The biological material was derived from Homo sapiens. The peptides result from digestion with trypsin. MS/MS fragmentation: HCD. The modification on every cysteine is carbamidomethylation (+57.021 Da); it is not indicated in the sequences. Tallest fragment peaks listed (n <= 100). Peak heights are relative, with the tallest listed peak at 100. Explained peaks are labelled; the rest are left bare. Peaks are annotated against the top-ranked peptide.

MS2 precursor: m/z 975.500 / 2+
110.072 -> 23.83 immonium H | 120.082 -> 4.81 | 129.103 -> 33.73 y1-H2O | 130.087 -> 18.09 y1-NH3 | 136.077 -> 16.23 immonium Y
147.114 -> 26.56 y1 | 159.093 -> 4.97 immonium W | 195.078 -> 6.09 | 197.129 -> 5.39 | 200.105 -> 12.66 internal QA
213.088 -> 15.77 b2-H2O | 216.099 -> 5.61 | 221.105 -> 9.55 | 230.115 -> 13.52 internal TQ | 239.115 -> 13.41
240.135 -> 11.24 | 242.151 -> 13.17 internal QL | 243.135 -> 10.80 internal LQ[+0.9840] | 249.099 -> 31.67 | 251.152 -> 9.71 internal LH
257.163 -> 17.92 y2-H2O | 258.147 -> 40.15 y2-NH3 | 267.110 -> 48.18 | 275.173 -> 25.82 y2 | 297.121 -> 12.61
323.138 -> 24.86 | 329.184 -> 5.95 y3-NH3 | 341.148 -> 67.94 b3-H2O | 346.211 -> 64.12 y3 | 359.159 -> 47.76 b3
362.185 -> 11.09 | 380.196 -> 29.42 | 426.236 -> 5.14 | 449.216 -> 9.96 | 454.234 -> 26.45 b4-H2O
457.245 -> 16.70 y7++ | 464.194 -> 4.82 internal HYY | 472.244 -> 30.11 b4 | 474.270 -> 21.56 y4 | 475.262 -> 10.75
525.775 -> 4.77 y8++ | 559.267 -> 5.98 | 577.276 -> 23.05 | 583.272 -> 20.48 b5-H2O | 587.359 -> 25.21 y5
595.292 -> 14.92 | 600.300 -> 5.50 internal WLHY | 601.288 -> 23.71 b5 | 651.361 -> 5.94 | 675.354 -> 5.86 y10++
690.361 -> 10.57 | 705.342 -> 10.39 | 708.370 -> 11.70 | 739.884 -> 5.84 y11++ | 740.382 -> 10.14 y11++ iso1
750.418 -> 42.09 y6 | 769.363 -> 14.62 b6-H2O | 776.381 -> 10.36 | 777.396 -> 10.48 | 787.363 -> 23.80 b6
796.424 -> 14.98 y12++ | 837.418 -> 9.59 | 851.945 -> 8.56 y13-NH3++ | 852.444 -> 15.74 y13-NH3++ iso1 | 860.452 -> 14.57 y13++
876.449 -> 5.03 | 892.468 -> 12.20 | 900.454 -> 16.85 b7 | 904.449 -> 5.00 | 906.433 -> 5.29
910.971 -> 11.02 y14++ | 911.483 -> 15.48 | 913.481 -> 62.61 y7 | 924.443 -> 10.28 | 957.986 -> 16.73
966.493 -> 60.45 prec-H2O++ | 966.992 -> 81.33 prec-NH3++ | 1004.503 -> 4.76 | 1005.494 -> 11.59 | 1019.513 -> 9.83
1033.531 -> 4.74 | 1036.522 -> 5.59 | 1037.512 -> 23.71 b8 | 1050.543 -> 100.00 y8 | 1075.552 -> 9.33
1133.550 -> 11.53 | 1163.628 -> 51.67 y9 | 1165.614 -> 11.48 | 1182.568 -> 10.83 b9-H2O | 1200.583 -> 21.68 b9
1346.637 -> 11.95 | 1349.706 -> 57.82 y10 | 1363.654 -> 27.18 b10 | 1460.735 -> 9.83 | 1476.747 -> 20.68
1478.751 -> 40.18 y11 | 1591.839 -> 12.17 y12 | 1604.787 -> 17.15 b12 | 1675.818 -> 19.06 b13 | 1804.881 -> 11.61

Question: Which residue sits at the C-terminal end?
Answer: Lysine, written K.

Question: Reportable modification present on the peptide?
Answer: Yep: deamidation on Q5.

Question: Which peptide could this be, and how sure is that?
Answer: ETQLQ[+0.9840]WLHYYLQAQK, probability 99%

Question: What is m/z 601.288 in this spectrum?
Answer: The annotation at m/z 601.288 is b5, which stands for the first 5 residues (ETQLQ), charge 1+.

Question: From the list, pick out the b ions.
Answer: b3, b4, b5, b6, b7, b8, b9, b10, b12 and b13.

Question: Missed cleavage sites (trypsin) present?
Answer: No missed sites.

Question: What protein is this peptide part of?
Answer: Ethanolamine kinase 2 (ETNK2, Q9NVF9), residues 303 to 317.